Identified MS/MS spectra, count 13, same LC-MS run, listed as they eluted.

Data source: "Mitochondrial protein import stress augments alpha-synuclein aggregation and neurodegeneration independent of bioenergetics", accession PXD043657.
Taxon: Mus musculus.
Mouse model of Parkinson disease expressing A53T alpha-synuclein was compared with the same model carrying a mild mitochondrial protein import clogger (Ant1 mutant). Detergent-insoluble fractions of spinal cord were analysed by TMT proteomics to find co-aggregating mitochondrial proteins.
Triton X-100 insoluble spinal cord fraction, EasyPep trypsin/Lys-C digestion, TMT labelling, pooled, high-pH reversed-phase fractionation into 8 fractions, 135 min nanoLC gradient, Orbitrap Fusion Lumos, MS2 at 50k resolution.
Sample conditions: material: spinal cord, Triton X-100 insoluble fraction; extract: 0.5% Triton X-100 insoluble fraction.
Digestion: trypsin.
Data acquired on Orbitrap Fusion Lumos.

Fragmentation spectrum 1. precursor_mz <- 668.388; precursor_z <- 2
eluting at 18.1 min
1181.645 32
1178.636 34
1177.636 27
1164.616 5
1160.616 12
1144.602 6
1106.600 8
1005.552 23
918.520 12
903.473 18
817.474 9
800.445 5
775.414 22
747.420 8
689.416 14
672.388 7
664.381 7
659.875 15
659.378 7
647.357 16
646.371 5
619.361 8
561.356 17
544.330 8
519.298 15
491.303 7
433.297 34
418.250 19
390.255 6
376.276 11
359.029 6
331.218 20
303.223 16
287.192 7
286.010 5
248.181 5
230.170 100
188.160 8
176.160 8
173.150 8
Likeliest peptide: (tmt)-TSTQQQGK(tmt), firm, 99%
Peak labels:
1181.645 32 "?"
1178.636 34 "?"
1177.636 27 "?"
1164.616 5 "?"
1160.616 12 "?"
1144.602 6 "?"
1106.600 8 "?"
1005.552 23 "y7"
918.520 12 "y6"
903.473 18 "b6"
817.474 9 "y5"
800.445 5 "y5-NH3"
775.414 22 "b5"
747.420 8 "a5"
689.416 14 "y4"
672.388 7 "y4-NH3"
664.381 7 "?"
659.875 15 "precursor-NH3++"
659.378 7 "precursor-H2O++"
647.357 16 "b4"
646.371 5 "?"
619.361 8 "a4"
561.356 17 "y3"
544.330 8 "y3-NH3"
519.298 15 "b3"
491.303 7 "a3"
433.297 34 "y2"
418.250 19 "b2"
390.255 6 "a2"
376.276 11 "y1"
359.029 6 "?"
331.218 20 "b1"
303.223 16 "a1"
287.192 7 "?"
286.010 5 "?"
248.181 5 "?"
230.170 100 "tag ion"
188.160 8 "?"
176.160 8 "?"
173.150 8 "?"

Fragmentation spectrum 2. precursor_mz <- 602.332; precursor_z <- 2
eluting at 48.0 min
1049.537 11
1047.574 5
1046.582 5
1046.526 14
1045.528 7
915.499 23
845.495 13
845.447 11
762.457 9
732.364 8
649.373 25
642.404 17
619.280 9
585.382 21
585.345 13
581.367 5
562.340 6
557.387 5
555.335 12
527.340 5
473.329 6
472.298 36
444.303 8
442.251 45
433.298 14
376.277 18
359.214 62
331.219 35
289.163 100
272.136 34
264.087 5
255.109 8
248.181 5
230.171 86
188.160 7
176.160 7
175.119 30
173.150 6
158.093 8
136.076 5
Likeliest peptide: (tmt)-ELLGTGDNR, firm, 99%
Peak labels:
1049.537 11 "?"
1047.574 5 "?"
1046.582 5 "?"
1046.526 14 "?"
1045.528 7 "?"
915.499 23 "b7"
845.495 13 "?"
845.447 11 "y8"
762.457 9 "?"
732.364 8 "y7"
649.373 25 "?"
642.404 17 "b4"
619.280 9 "y6"
585.382 21 "b3"
585.345 13 "?"
581.367 5 "?"
562.340 6 "?"
557.387 5 "a3"
555.335 12 "?"
527.340 5 "?"
473.329 6 "?"
472.298 36 "b2"
444.303 8 "a2"
442.251 45 "?"
433.298 14 "?"
376.277 18 "?"
359.214 62 "b1"
331.219 35 "a1"
289.163 100 "y2"
272.136 34 "y2-NH3"
264.087 5 "?"
255.109 8 "?"
248.181 5 "?"
230.171 86 "tag ion"
188.160 7 "?"
176.160 7 "?"
175.119 30 "y1"
173.150 6 "?"
158.093 8 "y1-NH3"
136.076 5 "?"

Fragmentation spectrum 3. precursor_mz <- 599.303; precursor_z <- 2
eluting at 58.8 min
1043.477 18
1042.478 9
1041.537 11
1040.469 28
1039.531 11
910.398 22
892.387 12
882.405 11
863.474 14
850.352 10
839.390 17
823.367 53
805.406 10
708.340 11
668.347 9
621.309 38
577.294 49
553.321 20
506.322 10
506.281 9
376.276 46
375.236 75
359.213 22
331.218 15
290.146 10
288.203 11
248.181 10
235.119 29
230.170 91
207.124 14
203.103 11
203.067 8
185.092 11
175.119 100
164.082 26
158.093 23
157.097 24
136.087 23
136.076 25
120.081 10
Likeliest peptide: (tmt)-EFDSDSLR, firm, 99%
Peak labels:
1043.477 18 "?"
1042.478 9 "?"
1041.537 11 "?"
1040.469 28 "?"
1039.531 11 "?"
910.398 22 "b6"
892.387 12 "b6-H2O"
882.405 11 "a6"
863.474 14 "?"
850.352 10 "?"
839.390 17 "y7"
823.367 53 "b5"
805.406 10 "?"
708.340 11 "b4"
668.347 9 "?"
621.309 38 "b3"
577.294 49 "y5"
553.321 20 "?"
506.322 10 "?"
506.281 9 "b2"
376.276 46 "?"
375.236 75 "y3"
359.213 22 "b1"
331.218 15 "a1"
290.146 10 "?"
288.203 11 "y2"
248.181 10 "?"
235.119 29 "?"
230.170 91 "tag ion"
207.124 14 "?"
203.103 11 "?"
203.067 8 "internal DS"
185.092 11 "?"
175.119 100 "y1"
164.082 26 "?"
158.093 23 "y1-NH3"
157.097 24 "?"
136.087 23 "?"
136.076 25 "?"
120.081 10 "immonium F"

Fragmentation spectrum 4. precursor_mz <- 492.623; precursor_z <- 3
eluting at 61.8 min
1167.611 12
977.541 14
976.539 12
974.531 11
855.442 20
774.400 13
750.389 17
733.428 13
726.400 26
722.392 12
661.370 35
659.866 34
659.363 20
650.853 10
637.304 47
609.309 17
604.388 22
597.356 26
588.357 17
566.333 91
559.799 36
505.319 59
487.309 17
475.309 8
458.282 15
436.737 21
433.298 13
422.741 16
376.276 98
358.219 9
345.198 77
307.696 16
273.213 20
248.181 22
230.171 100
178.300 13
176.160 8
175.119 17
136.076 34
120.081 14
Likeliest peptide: (tmt)-DLREEVEK(tmt), firm, 99%
Peak labels:
1167.611 12 "?"
977.541 14 "?"
976.539 12 "?"
974.531 11 "?"
855.442 20 "b5-NH3"
774.400 13 "?"
750.389 17 "?"
733.428 13 "y4"
726.400 26 "b4-NH3"
722.392 12 "?"
661.370 35 "?"
659.866 34 "?"
659.363 20 "?"
650.853 10 "?"
637.304 47 "?"
609.309 17 "?"
604.388 22 "y3"
597.356 26 "b3-NH3"
588.357 17 "?"
566.333 91 "y7++"
559.799 36 "?"
505.319 59 "y2"
487.309 17 "y2-H2O"
475.309 8 "?"
458.282 15 "b2"
436.737 21 "b5++"
433.298 13 "?"
422.741 16 "?"
376.276 98 "y1"
358.219 9 "?"
345.198 77 "b1"
307.696 16 "b3++"
273.213 20 "?"
248.181 22 "?"
230.171 100 "tag ion"
178.300 13 "?"
176.160 8 "?"
175.119 17 "?"
136.076 34 "?"
120.081 14 "?"

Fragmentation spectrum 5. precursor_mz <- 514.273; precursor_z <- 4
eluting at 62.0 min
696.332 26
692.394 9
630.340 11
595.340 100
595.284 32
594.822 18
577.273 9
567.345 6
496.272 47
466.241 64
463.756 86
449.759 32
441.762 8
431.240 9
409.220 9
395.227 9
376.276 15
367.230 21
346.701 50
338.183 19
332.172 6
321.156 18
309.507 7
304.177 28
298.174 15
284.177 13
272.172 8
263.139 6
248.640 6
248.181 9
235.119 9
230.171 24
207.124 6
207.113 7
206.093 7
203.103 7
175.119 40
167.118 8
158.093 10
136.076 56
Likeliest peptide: (tmt)-HEVPPHVYAVTEGAYR, firm, 99%
Peak labels:
696.332 26 "y6"
692.394 9 "b4"
630.340 11 "b9++"
595.340 100 "b3"
595.284 32 "y5"
594.822 18 "b8++"
577.273 9 "y5-H2O"
567.345 6 "a3"
496.272 47 "b2"
466.241 64 "y4"
463.756 86 "b6++"
449.759 32 "?"
441.762 8 "?"
431.240 9 "internal VPPH"
409.220 9 "y3"
395.227 9 "b5++"
376.276 15 "?"
367.230 21 "b1"
346.701 50 "b4++"
338.183 19 "y2"
332.172 6 "internal PPH"
321.156 18 "y2-NH3"
309.507 7 "b6+++"
304.177 28 "?"
298.174 15 "b3++"
284.177 13 "?"
272.172 8 "?"
263.139 6 "internal VY"
248.640 6 "b2++"
248.181 9 "?"
235.119 9 "internal PH"
230.171 24 "tag ion"
207.124 6 "internal PH-CO"
207.113 7 "?"
206.093 7 "?"
203.103 7 "?"
175.119 40 "y1"
167.118 8 "?"
158.093 10 "y1-NH3"
136.076 56 "immonium Y"

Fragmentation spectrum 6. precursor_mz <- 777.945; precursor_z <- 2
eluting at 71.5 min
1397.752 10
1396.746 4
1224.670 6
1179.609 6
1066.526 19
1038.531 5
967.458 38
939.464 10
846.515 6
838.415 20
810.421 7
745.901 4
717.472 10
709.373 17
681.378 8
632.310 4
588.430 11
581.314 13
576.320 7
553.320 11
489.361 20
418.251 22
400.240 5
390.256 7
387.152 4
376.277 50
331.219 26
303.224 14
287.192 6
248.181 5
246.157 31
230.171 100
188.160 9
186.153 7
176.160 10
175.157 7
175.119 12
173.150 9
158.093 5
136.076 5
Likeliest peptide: (tmt)-TSYQEEVIK(tmt), firm, 99%
Peak labels:
1397.752 10 "?"
1396.746 4 "?"
1224.670 6 "y8"
1179.609 6 "b8"
1066.526 19 "b7"
1038.531 5 "a7"
967.458 38 "b6"
939.464 10 "a6"
846.515 6 "y5"
838.415 20 "b5"
810.421 7 "a5"
745.901 4 "?"
717.472 10 "y4"
709.373 17 "b4"
681.378 8 "a4"
632.310 4 "?"
588.430 11 "y3"
581.314 13 "b3"
576.320 7 "?"
553.320 11 "a3"
489.361 20 "y2"
418.251 22 "b2"
400.240 5 "b2-H2O"
390.256 7 "a2"
387.152 4 "internal QEE"
376.277 50 "y1"
331.219 26 "b1"
303.224 14 "a1"
287.192 6 "?"
248.181 5 "?"
246.157 31 "?"
230.171 100 "tag ion"
188.160 9 "?"
186.153 7 "?"
176.160 10 "?"
175.157 7 "?"
175.119 12 "?"
173.150 9 "?"
158.093 5 "?"
136.076 5 "immonium Y"

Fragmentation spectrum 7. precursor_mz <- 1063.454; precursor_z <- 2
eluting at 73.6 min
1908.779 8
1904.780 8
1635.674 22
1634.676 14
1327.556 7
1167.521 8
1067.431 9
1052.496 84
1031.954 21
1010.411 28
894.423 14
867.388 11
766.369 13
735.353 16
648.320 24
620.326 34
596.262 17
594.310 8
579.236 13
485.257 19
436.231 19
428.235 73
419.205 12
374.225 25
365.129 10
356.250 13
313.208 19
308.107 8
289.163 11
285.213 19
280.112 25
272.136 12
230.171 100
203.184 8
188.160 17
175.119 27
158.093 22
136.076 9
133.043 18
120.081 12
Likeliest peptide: (tmt)-M(ox)DGYSC(cam)DGTQGIC(cam)FGGR, firm, 99%
Peak labels:
1908.779 8 "?"
1904.780 8 "?"
1635.674 22 "y15 isotope"
1634.676 14 "y15"
1327.556 7 "y12"
1167.521 8 "y11"
1067.431 9 "b8-CH4SO"
1052.496 84 "y10"
1031.954 21 "?"
1010.411 28 "b7-CH4SO"
894.423 14 "y8"
867.388 11 "?"
766.369 13 "y7"
735.353 16 "b5-CH4SO"
648.320 24 "b4-CH4SO"
620.326 34 "?"
596.262 17 "y5"
594.310 8 "?"
579.236 13 "y5-NH3"
485.257 19 "b3-CH4SO"
436.231 19 "y4"
428.235 73 "b2-CH4SO"
419.205 12 "y4-NH3"
374.225 25 "?"
365.129 10 "internal C(cam)FG"
356.250 13 "?"
313.208 19 "?"
308.107 8 "?"
289.163 11 "y3"
285.213 19 "?"
280.112 25 "?"
272.136 12 "y3-NH3"
230.171 100 "tag ion"
203.184 8 "?"
188.160 17 "?"
175.119 27 "y1"
158.093 22 "y1-NH3"
136.076 9 "immonium Y"
133.043 18 "immonium C(cam)"
120.081 12 "immonium F"

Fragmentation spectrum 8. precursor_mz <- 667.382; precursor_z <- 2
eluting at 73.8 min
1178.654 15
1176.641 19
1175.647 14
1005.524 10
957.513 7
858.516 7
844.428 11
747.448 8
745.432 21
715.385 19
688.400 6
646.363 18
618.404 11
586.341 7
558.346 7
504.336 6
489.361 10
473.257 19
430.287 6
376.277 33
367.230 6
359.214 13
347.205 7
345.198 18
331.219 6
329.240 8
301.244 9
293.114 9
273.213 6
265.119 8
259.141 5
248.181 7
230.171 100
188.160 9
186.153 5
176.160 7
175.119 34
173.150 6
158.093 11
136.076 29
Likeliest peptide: (tmt)-VTSEVLEATR, firm, 99%
Peak labels:
1178.654 15 "?"
1176.641 19 "?"
1175.647 14 "?"
1005.524 10 "y9"
957.513 7 "?"
858.516 7 "b6"
844.428 11 "?"
747.448 8 "?"
745.432 21 "b5"
715.385 19 "?"
688.400 6 "y6"
646.363 18 "b4"
618.404 11 "?"
586.341 7 "?"
558.346 7 "?"
504.336 6 "?"
489.361 10 "?"
473.257 19 "?"
430.287 6 "b2"
376.277 33 "?"
367.230 6 "?"
359.214 13 "?"
347.205 7 "y3"
345.198 18 "?"
331.219 6 "?"
329.240 8 "b1"
301.244 9 "a1"
293.114 9 "?"
273.213 6 "?"
265.119 8 "?"
259.141 5 "y2-NH3"
248.181 7 "?"
230.171 100 "tag ion"
188.160 9 "?"
186.153 5 "?"
176.160 7 "?"
175.119 34 "y1"
173.150 6 "?"
158.093 11 "y1-NH3"
136.076 29 "?"

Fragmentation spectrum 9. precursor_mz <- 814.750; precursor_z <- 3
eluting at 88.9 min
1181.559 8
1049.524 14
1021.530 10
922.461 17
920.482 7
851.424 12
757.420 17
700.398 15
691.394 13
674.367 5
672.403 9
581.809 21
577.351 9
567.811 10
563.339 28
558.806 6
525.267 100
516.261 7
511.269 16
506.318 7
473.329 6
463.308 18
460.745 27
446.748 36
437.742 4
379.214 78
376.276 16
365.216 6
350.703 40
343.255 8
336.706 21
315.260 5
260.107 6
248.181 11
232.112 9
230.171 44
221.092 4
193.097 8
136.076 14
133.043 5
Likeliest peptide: (tmt)-LYGHGYEIVC(cam)VAC(cam)NNSK(tmt), firm, 99%
Peak labels:
1181.559 8 "y8"
1049.524 14 "b7"
1021.530 10 "y7"
922.461 17 "y6"
920.482 7 "b6"
851.424 12 "y5"
757.420 17 "b5"
700.398 15 "b4"
691.394 13 "y4"
674.367 5 "y4-NH3"
672.403 9 "a4"
581.809 21 "b8++"
577.351 9 "y3"
567.811 10 "?"
563.339 28 "b3"
558.806 6 "?"
525.267 100 "b7++"
516.261 7 "b7-H2O++"
511.269 16 "y7++"
506.318 7 "b2"
473.329 6 "?"
463.308 18 "y2"
460.745 27 "b6++"
446.748 36 "?"
437.742 4 "?"
379.214 78 "b5++"
376.276 16 "y1"
365.216 6 "?"
350.703 40 "b4++"
343.255 8 "b1"
336.706 21 "?"
315.260 5 "a1"
260.107 6 "internal VC(cam)"
248.181 11 "?"
232.112 9 "internal VC(cam)-CO"
230.171 44 "tag ion"
221.092 4 "internal YG"
193.097 8 "internal YG-CO"
136.076 14 "immonium Y"
133.043 5 "immonium C(cam)"

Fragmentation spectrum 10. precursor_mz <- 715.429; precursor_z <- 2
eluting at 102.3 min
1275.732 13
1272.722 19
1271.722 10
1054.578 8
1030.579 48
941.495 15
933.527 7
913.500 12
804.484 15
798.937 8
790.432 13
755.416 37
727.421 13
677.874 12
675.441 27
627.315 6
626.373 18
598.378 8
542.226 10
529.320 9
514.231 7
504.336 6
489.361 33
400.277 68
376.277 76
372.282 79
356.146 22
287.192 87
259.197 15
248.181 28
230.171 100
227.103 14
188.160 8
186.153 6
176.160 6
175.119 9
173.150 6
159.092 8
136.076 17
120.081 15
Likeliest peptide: (tmt)-GLPEEWLK(tmt), firm, 99%
Peak labels:
1275.732 13 "?"
1272.722 19 "?"
1271.722 10 "?"
1054.578 8 "b7"
1030.579 48 "y6"
941.495 15 "b6"
933.527 7 "y5"
913.500 12 "a6"
804.484 15 "y4"
798.937 8 "?"
790.432 13 "?"
755.416 37 "b5"
727.421 13 "a5"
677.874 12 "?"
675.441 27 "y3"
627.315 6 "?"
626.373 18 "b4"
598.378 8 "a4"
542.226 10 "internal PEEW"
529.320 9 "?"
514.231 7 "?"
504.336 6 "?"
489.361 33 "y2"
400.277 68 "b2"
376.277 76 "y1"
372.282 79 "a2"
356.146 22 "internal PEE"
287.192 87 "b1"
259.197 15 "a1"
248.181 28 "?"
230.171 100 "tag ion"
227.103 14 "internal PE"
188.160 8 "?"
186.153 6 "?"
176.160 6 "?"
175.119 9 "?"
173.150 6 "?"
159.092 8 "immonium W"
136.076 17 "?"
120.081 15 "?"

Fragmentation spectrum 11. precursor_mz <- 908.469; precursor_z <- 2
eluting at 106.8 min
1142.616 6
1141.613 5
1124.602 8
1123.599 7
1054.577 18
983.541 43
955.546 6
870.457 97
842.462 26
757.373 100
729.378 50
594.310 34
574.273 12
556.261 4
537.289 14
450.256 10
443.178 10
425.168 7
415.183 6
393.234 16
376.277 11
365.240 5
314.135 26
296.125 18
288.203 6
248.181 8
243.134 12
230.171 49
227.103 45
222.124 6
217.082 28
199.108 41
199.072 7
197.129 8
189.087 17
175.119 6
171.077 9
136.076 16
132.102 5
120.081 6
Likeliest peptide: (tmt)-YGSGYLLASTPESEL, firm, 99%
Peak labels:
1142.616 6 "b9 isotope"
1141.613 5 "b9"
1124.602 8 "b9-H2O isotope"
1123.599 7 "b9-H2O"
1054.577 18 "b8"
983.541 43 "b7"
955.546 6 "a7"
870.457 97 "b6"
842.462 26 "a6"
757.373 100 "b5"
729.378 50 "a5"
594.310 34 "b4"
574.273 12 "y5"
556.261 4 "y5-H2O"
537.289 14 "b3"
450.256 10 "b2"
443.178 10 "internal PESE"
425.168 7 "?"
415.183 6 "internal STPE"
393.234 16 "b1"
376.277 11 "?"
365.240 5 "a1"
314.135 26 "internal PES"
296.125 18 "internal PES-H2O"
288.203 6 "?"
248.181 8 "?"
243.134 12 "y2-H2O"
230.171 49 "tag ion"
227.103 45 "internal PE"
222.124 6 "?"
217.082 28 "internal ES"
199.108 41 "internal TP"
199.072 7 "internal ES-H2O"
197.129 8 "?"
189.087 17 "internal ST"
175.119 6 "?"
171.077 9 "internal ST-H2O"
136.076 16 "immonium Y"
132.102 5 "y1"
120.081 6 "?"

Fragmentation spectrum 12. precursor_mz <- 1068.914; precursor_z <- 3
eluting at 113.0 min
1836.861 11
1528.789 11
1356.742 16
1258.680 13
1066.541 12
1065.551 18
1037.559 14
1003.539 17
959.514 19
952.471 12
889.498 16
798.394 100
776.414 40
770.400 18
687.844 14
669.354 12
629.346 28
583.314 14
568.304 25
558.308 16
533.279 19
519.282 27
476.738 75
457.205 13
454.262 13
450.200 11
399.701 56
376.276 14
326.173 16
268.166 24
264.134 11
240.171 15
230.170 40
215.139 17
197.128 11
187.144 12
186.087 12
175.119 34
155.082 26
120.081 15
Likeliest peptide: (tmt)-SHNTEPGLVLTLGQGDVGQLGLGESVLER, good, 90%
Peak labels:
1836.861 11 "?"
1528.789 11 "y15"
1356.742 16 "y13"
1258.680 13 "?"
1066.541 12 "?"
1065.551 18 "b8"
1037.559 14 "a8"
1003.539 17 "?"
959.514 19 "y9"
952.471 12 "b7"
889.498 16 "?"
798.394 100 "b5"
776.414 40 "?"
770.400 18 "a5"
687.844 14 "?"
669.354 12 "b4"
629.346 28 "y12++"
583.314 14 "?"
568.304 25 "b3"
558.308 16 "?"
533.279 19 "b8++"
519.282 27 "?"
476.738 75 "b7++"
457.205 13 "?"
454.262 13 "b2"
450.200 11 "?"
399.701 56 "b5++"
376.276 14 "?"
326.173 16 "b4-H2O++"
268.166 24 "internal PGL"
264.134 11 "?"
240.171 15 "?"
230.170 40 "tag ion"
215.139 17 "internal LT"
197.128 11 "internal LT-H2O"
187.144 12 "internal LT-CO"
186.087 12 "internal GQ"
175.119 34 "y1"
155.082 26 "internal PG"
120.081 15 "?"

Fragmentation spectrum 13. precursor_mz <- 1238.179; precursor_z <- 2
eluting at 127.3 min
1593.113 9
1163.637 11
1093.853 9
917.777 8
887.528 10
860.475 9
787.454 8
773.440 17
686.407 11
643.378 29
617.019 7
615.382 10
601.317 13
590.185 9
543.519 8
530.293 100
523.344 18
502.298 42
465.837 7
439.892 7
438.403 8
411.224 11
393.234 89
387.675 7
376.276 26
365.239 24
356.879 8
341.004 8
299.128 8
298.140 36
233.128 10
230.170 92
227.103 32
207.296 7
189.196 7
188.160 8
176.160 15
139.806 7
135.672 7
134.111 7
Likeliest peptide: (tmt)-YHLPYPEAIFEISYFK(tmt), good, 90%
Peak labels:
1593.113 9 "?"
1163.637 11 "?"
1093.853 9 "?"
917.777 8 "?"
887.528 10 "?"
860.475 9 "?"
787.454 8 "?"
773.440 17 "y4"
686.407 11 "y3"
643.378 29 "b3"
617.019 7 "?"
615.382 10 "a3"
601.317 13 "?"
590.185 9 "?"
543.519 8 "?"
530.293 100 "b2"
523.344 18 "y2"
502.298 42 "a2"
465.837 7 "?"
439.892 7 "?"
438.403 8 "?"
411.224 11 "internal PEAI"
393.234 89 "b1"
387.675 7 "?"
376.276 26 "y1"
365.239 24 "a1"
356.879 8 "?"
341.004 8 "?"
299.128 8 "?"
298.140 36 "internal PEA"
233.128 10 "?"
230.170 92 "tag ion"
227.103 32 "internal PE"
207.296 7 "?"
189.196 7 "?"
188.160 8 "?"
176.160 15 "?"
139.806 7 "?"
135.672 7 "?"
134.111 7 "?"